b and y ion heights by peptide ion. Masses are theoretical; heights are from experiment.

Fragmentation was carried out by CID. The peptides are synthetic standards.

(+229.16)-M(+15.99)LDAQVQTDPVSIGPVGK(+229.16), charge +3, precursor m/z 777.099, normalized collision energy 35
[1443.74, 4] b(11)+
[1247.61, 30] b(9)+
[1132.59, 9] b(8)+
[1082.68, 9] y(9)+
[1031.54, 13] b(7)+
[985.62, 9] y(8)+
[977.05, 4] y(17)++
[903.48, 22] b(6)+
[886.56, 17] y(7)+
[862.99, 4] y(15)++
[827.47, 9] y(14)++
[804.41, 17] b(5)+
[799.52, 13] y(6)+
[763.44, 17] y(13)++
[713.91, 22] y(12)++
[686.44, 100] y(5)+
[676.35, 4] b(4)+
[649.88, 9] y(11)++
[629.42, 52] y(4)+
[605.32, 22] b(3)+
[599.36, 4] y(10)++
[541.84, 22] y(9)++
[490.29, 9] b(2)+
[443.78, 13] y(7)++
[433.30, 17] y(2)+
[400.27, 9] y(6)++
[377.21, 9] b(1)+
[376.28, 35] y(1)+
[343.72, 13] y(5)++
[315.21, 17] y(4)++
[266.69, 4] y(3)++

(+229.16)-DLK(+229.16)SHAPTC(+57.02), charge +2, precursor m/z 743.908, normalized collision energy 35
[1142.62, 19] y(8)+
[1110.67, 67] b(6)+
[1039.63, 32] b(5)+
[1029.53, 7] y(7)+
[902.57, 9] b(4)+
[815.54, 14] b(3)+
[672.28, 9] y(6)+
[654.89, 27] b(8)++
[604.36, 11] b(7)++
[585.24, 8] y(5)+
[571.81, 7] y(8)++
[555.84, 100] b(6)++
[520.32, 98] b(5)++
[458.28, 4] b(2)+
[451.79, 3] b(4)++
[448.19, 12] y(4)+
[377.15, 37] y(3)+
[345.20, 20] b(1)+
[280.10, 7] y(2)+

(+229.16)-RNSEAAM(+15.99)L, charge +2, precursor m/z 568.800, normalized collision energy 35
[1005.50, 2] b(7)+
[858.46, 19] b(6)+
[787.43, 8] b(5)+
[751.33, 1] y(7)+
[716.39, 8] b(4)+
[637.29, 1] y(6)+
[587.35, 2] b(3)+
[550.25, 57] y(5)+
[503.25, 100] b(7)++
[500.31, 5] b(2)+
[429.74, 32] b(6)++
[421.21, 12] y(4)+
[394.22, 9] b(5)++
[386.27, 10] b(1)+
[358.70, 20] b(4)++
[350.17, 4] y(3)+
[279.14, 8] y(2)+

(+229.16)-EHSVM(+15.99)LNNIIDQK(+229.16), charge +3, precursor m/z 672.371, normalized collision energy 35
[1073.62, 2] y(7)+
[1056.53, 2] b(7)+
[959.57, 4] y(6)+
[942.49, 3] b(6)+
[845.53, 6] y(5)+
[829.41, 3] b(5)+
[820.42, 11] b(12)++
[756.39, 18] b(11)++
[732.45, 51] y(4)+
[716.91, 1] y(10)++
[698.88, 26] b(10)++
[682.37, 5] b(4)+
[642.33, 100] b(9)++
[619.36, 39] y(3)+
[585.79, 20] b(8)++
[583.30, 1] b(3)+
[528.77, 6] b(7)++
[504.33, 13] y(2)+
[496.27, 2] b(2)+
[471.75, 4] b(6)++
[415.21, 4] b(5)++
[376.28, 9] y(1)+

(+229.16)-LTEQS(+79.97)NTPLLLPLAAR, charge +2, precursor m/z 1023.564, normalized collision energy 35
[1872.01, 9] b(15)+
[1800.97, 2] b(14)+
[1729.93, 3] b(13)+
[1703.87, 10] y(15)+
[1616.85, 2] b(12)+
[1602.83, 3] y(14)+
[1519.80, 35] b(11)+
[1473.78, 2] y(13)+
[1406.71, 23] b(10)+
[1345.72, 11] y(12)+
[1293.63, 10] b(9)+
[1180.54, 8] b(8)+
[1178.73, 46] y(11)+
[1083.49, 11] b(7)+
[1064.68, 26] y(10)+
[963.63, 100] y(9)+
[868.40, 11] b(5)+
[866.58, 12] y(8)+
[852.44, 9] y(15)++
[801.92, 6] y(14)++
[753.50, 23] y(7)+
[737.39, 3] y(13)++
[701.40, 24] b(4)+
[673.37, 10] y(12)++
[640.41, 50] y(6)+
[589.87, 5] y(11)++
[573.34, 28] b(3)+
[527.33, 79] y(5)+
[444.30, 11] b(2)+
[433.79, 2] y(8)++
[430.28, 9] y(4)+
[343.25, 17] b(1)+
[317.19, 2] y(3)+

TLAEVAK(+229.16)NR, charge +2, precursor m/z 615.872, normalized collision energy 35
[1056.63, 56] b(8)+
[1016.60, 46] y(7)+
[945.57, 27] y(6)+
[942.58, 19] b(7)+
[816.53, 38] y(5)+
[717.46, 58] y(4)+
[646.42, 19] y(3)+
[585.32, 60] b(6)+
[565.35, 49] y(8)++
[528.82, 15] b(8)++
[514.29, 12] b(5)+
[508.81, 88] y(7)++
[473.29, 30] y(6)++
[471.79, 8] b(7)++
[415.22, 18] b(4)+
[408.77, 100] y(5)++
[359.23, 10] y(4)++
[289.16, 7] y(2)+
[286.18, 12] b(3)+
[215.14, 18] b(2)+
[175.12, 6] y(1)+

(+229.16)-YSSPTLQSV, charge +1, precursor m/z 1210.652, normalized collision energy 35
[1093.57, 47] b(8)+
[1006.54, 100] b(7)+
[878.48, 53] b(6)+
[818.43, 3] y(8)+
[765.40, 26] b(5)+
[731.39, 2] y(7)+
[644.36, 15] y(6)+
[567.30, 28] b(3)+
[480.27, 8] b(2)+
[393.23, 7] b(1)+

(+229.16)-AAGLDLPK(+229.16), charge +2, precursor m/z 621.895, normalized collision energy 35
[942.58, 10] y(7)+
[871.55, 10] y(6)+
[814.52, 3] y(5)+
[770.46, 24] b(6)+
[701.44, 10] y(4)+
[657.38, 100] b(5)+
[586.41, 62] y(3)+
[542.35, 11] b(4)+
[473.33, 45] y(2)+
[429.27, 10] b(3)+
[376.28, 27] y(1)+
[372.24, 8] b(2)+
[301.21, 12] b(1)+

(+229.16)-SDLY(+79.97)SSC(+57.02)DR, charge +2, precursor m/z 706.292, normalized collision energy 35
[1237.46, 77] b(8)+
[1122.44, 8] b(7)+
[1095.38, 19] y(8)+
[980.35, 93] y(7)+
[962.41, 14] b(6)+
[875.37, 10] b(5)+
[867.27, 15] y(6)+
[788.34, 35] b(4)+
[624.24, 18] y(5)+
[548.19, 1] y(8)++
[545.31, 20] b(3)+
[537.21, 8] y(4)+
[450.18, 12] y(3)+
[434.14, 1] y(6)++
[432.23, 100] b(2)+
[317.20, 17] b(1)+
[312.62, 2] y(5)++
[290.15, 6] y(2)+

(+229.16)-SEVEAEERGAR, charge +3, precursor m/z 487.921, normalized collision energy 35
[1003.48, 5] b(7)+
[874.44, 36] b(6)+
[788.40, 2] y(7)+
[745.39, 10] b(5)+
[674.36, 57] b(4)+
[644.32, 40] b(10)++
[608.80, 7] b(9)++
[588.32, 3] y(5)+
[580.29, 10] b(8)++
[573.28, 7] y(10)++
[545.31, 21] b(3)+
[508.76, 22] y(9)++
[459.28, 16] y(4)+
[446.24, 28] b(2)+
[394.70, 100] y(7)++
[359.19, 14] y(6)++
[317.20, 3] b(1)+
[303.18, 16] y(3)+
[294.66, 88] y(5)++
[246.16, 3] y(2)+
[230.14, 28] y(4)++
[175.12, 21] y(1)+

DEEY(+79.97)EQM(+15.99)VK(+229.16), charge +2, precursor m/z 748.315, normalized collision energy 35
[1122.51, 25] y(6)+
[1120.35, 45] b(8)+
[1021.29, 23] b(7)+
[879.48, 29] y(5)+
[874.25, 13] b(6)+
[690.80, 3] y(8)++
[626.28, 17] y(7)++
[622.38, 30] y(3)+
[617.15, 27] b(4)+
[561.76, 2] y(6)++
[475.34, 52] y(2)+
[376.28, 100] y(1)+
[375.72, 5] y(4)++
[374.12, 8] b(3)+
[245.08, 3] b(2)+

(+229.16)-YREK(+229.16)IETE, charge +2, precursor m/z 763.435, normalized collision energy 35
[1277.76, 3] b(6)+
[1148.72, 1] b(5)+
[1133.64, 2] y(7)+
[1035.64, 3] b(4)+
[977.54, 9] y(6)+
[848.49, 15] y(5)+
[689.91, 18] b(7)++
[678.38, 13] b(3)+
[639.38, 100] b(6)++
[574.86, 20] b(5)++
[567.32, 6] y(7)++
[549.33, 8] b(2)+
[518.32, 12] b(4)++
[491.23, 3] y(4)+
[489.27, 2] y(6)++
[393.23, 2] b(1)+

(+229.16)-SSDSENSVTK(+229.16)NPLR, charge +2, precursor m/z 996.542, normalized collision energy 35
[1817.96, 14] b(13)+
[1704.88, 1] b(12)+
[1675.88, 7] y(13)+
[1607.83, 14] b(11)+
[1588.85, 4] y(12)+
[1493.78, 6] b(10)+
[1473.82, 73] y(11)+
[1386.79, 4] y(10)+
[1257.75, 19] y(9)+
[1143.70, 9] y(8)+
[1136.53, 5] b(9)+
[1056.67, 6] y(7)+
[1035.48, 7] b(8)+
[957.60, 25] y(6)+
[936.41, 8] b(7)+
[909.49, 21] b(13)++
[856.56, 8] y(5)+
[852.94, 4] b(12)++
[849.38, 8] b(6)+
[838.44, 4] y(13)++
[804.42, 17] b(11)++
[794.93, 4] y(12)++
[747.40, 4] b(10)++
[737.41, 100] y(11)++
[735.34, 14] b(5)+
[693.90, 1] y(10)++
[629.38, 9] y(9)++
[606.29, 3] b(4)+
[528.84, 1] y(7)++
[519.26, 58] b(3)+
[499.30, 8] y(4)+
[404.23, 4] b(2)+
[385.26, 6] y(3)+
[317.20, 3] b(1)+

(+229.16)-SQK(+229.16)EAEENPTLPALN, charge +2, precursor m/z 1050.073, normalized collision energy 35
[1685.91, 43] b(11)+
[1572.83, 4] b(10)+
[1374.73, 14] b(8)+
[1260.68, 5] b(7)+
[1131.64, 3] b(6)+
[1002.60, 3] b(5)+
[984.05, 43] b(14)++
[968.50, 1] y(9)+
[931.56, 3] b(4)+
[927.50, 21] b(13)++
[891.99, 4] b(12)++
[843.46, 100] b(11)++
[839.46, 2] y(8)+
[786.92, 26] b(10)++
[736.39, 3] b(9)++
[725.42, 6] y(7)+
[687.87, 6] b(8)++
[630.85, 2] b(7)++
[527.32, 2] y(5)+
[414.23, 13] y(4)+